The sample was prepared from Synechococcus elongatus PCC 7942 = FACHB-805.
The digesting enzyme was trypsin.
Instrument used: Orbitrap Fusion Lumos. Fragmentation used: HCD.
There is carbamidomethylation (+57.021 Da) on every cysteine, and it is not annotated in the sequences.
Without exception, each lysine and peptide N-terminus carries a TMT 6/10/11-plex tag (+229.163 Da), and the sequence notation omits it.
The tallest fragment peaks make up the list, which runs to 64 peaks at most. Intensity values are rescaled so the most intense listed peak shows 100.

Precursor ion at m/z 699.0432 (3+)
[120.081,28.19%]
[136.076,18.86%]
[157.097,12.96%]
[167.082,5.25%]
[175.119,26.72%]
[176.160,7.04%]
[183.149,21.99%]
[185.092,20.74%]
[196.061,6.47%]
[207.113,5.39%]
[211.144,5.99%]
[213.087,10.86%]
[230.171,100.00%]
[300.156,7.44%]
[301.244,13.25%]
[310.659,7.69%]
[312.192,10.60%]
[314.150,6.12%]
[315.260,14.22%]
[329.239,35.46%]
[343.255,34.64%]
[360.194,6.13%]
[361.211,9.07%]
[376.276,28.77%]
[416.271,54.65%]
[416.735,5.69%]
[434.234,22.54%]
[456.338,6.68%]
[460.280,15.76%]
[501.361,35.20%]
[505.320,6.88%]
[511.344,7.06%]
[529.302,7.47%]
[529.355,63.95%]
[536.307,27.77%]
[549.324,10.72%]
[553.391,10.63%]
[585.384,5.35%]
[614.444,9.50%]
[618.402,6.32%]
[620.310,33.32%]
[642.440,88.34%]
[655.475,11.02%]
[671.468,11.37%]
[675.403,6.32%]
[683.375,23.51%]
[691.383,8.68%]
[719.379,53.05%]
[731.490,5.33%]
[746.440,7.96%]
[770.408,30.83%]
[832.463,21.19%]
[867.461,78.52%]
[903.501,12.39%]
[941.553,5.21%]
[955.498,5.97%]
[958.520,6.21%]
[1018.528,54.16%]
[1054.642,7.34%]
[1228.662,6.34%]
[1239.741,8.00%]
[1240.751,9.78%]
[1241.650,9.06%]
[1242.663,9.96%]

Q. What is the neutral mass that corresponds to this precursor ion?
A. 2094.108 Da, calculated as (m/z − 1.00728) × 3.

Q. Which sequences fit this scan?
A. {"MVCVLADPIPSFCK": "99%"}

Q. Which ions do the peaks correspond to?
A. 230.171 [whole tag], 867.461 [y5], 1018.528 [b7], 719.379 [b4], 620.310 [b3], 770.408 [y4], 376.276 [y1], 120.081 [imm. F], 536.307 [y2], 683.375 [y3], 434.234 [y5++], 832.463 [b5], 460.280 [b2], 903.501 [b6], 361.211 [b1], 691.383 [a4], 300.156 [LAD internal], 1228.662 [b9]